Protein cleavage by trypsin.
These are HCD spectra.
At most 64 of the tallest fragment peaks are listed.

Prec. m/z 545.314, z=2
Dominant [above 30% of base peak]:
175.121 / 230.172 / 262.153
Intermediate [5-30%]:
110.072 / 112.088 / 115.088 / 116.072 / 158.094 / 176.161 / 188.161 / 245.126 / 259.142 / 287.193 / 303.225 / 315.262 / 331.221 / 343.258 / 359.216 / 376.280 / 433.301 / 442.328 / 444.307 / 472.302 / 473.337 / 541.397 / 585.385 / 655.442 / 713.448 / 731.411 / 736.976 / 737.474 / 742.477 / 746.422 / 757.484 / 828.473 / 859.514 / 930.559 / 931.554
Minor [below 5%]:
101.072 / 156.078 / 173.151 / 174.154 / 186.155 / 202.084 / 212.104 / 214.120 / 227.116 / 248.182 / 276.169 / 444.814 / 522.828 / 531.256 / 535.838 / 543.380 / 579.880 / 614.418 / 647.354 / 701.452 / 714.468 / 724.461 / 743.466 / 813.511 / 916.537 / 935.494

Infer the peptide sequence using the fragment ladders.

A neutral mass of 1088.613 Da follows from the precursor at m/z 545.314 with charge 2+.

y-ion series, C-terminus onward, starting at 19.018 (water plus a proton):
y1 175.121: +156.103 = R
y2 262.153: +87.032 = S
y ion 731.411: +469.258 = an open gap
Step from the last y ion to MH+: 358.21 = E with the terminal +229.16

Reading from the N-terminal end, the b series starts at a proton (1.007):
b1 359.216: +358.209 = E with the terminal +229.16
b2 472.302: +113.086 = L/I
b3 585.385: +113.083 = L/I
b4 713.448: +128.063 = Q
b5 828.473: +115.025 = D
Taking water and the last b ion from MH+ leaves 243.14 = a gap that may be R + S (this step gives no order)

We match the spectrum to (tmt)-EILQDSR, calculated mass 1088.603 Da. The steps do not tell L from I, so the letters chosen there are not shown by the ladders.

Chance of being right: 98%
Peaks accounted for:
* 101.072 = imm. Q
* 112.088 = imm. R-NH3
* 158.094 = y1-NH3
* 175.121 = y1
* 230.172 = whole tag
* 245.126 = y2-NH3
* 262.153 = y2
* 331.221 = a1
* 359.216 = b1
* 444.307 = a2
* 472.302 = b2
* 585.385 = b3
* 713.448 = b4
* 731.411 = y6
* 828.473 = b5